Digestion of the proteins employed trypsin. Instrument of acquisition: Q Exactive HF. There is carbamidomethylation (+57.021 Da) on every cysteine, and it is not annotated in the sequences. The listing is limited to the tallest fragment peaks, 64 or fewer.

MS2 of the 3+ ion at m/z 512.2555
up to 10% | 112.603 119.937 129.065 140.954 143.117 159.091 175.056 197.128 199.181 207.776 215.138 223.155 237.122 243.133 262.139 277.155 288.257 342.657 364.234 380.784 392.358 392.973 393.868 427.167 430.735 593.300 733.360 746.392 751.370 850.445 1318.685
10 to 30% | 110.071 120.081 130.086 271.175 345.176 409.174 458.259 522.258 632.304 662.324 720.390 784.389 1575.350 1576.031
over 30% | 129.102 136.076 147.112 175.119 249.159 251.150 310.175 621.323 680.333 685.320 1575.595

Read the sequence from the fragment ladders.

For precursor m/z 512.2555 and charge 3+: neutral mass 1533.745 Da.

Reading the y ions from the C-terminus, with water plus a proton (19.018) as the start:
y1 147.112: +128.094 = K
y2 262.139: +115.027 = D
y3 409.174: +147.035 = M(+15.99)
y4 522.258: +113.084 = L/I
y5 685.320: +163.062 = Y
y6 784.389: +99.069 = V
The last y ion falls 750.36 short of MH+, which corresponds to residues left unassigned

Start at 1.007 (a proton) and follow the b series from the N-terminus:
b2 251.150: +250.143 = a gap (could be H + L/I, in either order)
b3 364.234: +113.084 = L/I
b5 593.300: +229.066 = a gap (could be D + N, in either order)
b6 680.333: +87.033 = S
b7 751.370: +71.037 = A
b8 850.445: +99.075 = V

Putting the steps together: <250.143>L<229.066>SAVYLM(ox)DK. This is not a full sequence. L is written for L/I.

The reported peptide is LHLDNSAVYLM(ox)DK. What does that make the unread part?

250.143 Da is LH, whose residues add up to 250.143.
229.066 Da is DN, whose residues add up to 229.070.
The whole peptide comes to 1533.750 Da, against 1533.745 measured.

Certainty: 99%
Ion assignments: imm(H) at 110.071 | y1-H2O at 129.102 | y1-NH3 at 130.086 | imm(Y) at 136.076 | y1 at 147.112 | a2 at 223.155 | int YL-CO at 249.159 | b2 at 251.150 | y2 at 262.139 | int YL at 277.155 | y3-CH4SO at 345.176 | b3 at 364.234 | y3 at 409.174 | y4-CH4SO at 458.259 | y4 at 522.258 | b5 at 593.300 | y5-CH4SO at 621.323 | b6-H2O at 662.324 | b6 at 680.333 | y5 at 685.320 | y6-CH4SO at 720.390 | b7-H2O at 733.360 | b7 at 751.370 | y6 at 784.389 | b8 at 850.445